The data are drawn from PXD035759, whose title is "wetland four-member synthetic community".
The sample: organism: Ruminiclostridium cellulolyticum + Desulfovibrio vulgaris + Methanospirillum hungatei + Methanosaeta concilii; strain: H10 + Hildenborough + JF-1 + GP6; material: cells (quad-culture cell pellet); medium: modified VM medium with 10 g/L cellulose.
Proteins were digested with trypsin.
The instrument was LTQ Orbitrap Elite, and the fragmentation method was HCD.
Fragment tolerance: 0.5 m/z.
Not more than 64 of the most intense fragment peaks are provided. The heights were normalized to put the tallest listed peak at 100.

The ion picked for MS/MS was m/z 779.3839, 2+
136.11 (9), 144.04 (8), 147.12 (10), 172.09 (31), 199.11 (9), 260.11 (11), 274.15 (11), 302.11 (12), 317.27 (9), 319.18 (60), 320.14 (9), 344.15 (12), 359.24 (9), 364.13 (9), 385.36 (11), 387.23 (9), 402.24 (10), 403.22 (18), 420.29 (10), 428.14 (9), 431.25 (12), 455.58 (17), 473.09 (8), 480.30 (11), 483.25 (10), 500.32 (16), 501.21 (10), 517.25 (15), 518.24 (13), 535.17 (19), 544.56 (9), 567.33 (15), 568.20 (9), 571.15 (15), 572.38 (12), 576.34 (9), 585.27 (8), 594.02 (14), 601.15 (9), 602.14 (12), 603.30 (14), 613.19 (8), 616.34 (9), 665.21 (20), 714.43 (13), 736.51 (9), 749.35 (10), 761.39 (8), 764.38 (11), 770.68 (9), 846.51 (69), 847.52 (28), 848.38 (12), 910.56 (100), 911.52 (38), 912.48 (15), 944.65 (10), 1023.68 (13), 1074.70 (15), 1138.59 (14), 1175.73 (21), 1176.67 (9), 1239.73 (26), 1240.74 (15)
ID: NGFTDIPVM[Oxidation]SYAVK (confidence 99%)
Modified residues: oxidation on M9
Error: -0.8 ppm
Share of listed intensity explained: 46%
Bonds covered: 10 of 13
Protein: Delta-aminolevulinic acid dehydratase (Ccel_1279, B8I0R0)
Protein positions: 179-192
Taxon: Ruminiclostridium cellulolyticum
Measured neutral mass: 1556.753 Da
Peak annotations:
136.11 Y immonium
144.04 a2
147.12 y1
172.09 b2
302.11 b3-NH3
317.27 y3
319.18 b3
402.24 b4-H2O
403.22 b4-NH3
420.29 b4
480.30 y4
517.25 b5-H2O
535.17 b5
567.33 y5
714.43 y6
770.68 precursor-H2O++
910.56 y8
911.52 y8 13C
1023.68 y9
1138.59 y10
1239.73 y11
1240.74 y11 13C